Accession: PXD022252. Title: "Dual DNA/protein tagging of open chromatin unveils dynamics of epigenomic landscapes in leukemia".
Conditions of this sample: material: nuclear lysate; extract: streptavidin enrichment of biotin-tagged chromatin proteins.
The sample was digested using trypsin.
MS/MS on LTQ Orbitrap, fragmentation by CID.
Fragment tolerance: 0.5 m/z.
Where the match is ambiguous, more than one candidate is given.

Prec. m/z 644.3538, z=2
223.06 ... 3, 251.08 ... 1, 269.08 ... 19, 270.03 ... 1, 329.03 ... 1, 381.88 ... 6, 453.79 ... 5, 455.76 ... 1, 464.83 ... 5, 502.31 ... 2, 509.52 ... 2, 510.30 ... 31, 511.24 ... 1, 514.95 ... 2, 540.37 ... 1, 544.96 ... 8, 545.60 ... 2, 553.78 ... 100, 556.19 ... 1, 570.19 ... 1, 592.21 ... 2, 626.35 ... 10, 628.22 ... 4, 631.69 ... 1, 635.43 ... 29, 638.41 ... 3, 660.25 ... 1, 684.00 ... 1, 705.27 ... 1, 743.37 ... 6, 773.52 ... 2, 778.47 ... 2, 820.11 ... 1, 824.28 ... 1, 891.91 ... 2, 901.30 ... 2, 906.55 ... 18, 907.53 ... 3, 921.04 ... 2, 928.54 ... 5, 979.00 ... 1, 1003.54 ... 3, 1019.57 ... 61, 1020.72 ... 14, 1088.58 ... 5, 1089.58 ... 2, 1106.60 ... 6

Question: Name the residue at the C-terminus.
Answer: Tyrosine [Y].

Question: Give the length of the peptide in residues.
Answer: The peptide is 9 residues long.

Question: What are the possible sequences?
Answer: [TMT6plex]-VSVLDYLSY
Reliability: confident
Alternative assignments: nothing close

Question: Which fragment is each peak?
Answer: 1019.57 b7; 635.43 precursor-H2O 2+; 269.08 y2; 906.55 b6; 1020.72 b7 isotope; 544.96 y4; 1106.60 b8; 743.37 b5; 1088.58 b8-H2O; 628.22 b4; 907.53 b6 isotope; 1089.58 b8-H2O isotope

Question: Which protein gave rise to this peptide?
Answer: Prolyl 4-hydroxylase subunit alpha-1 (P4HA1, P13674), residues 205 to 213.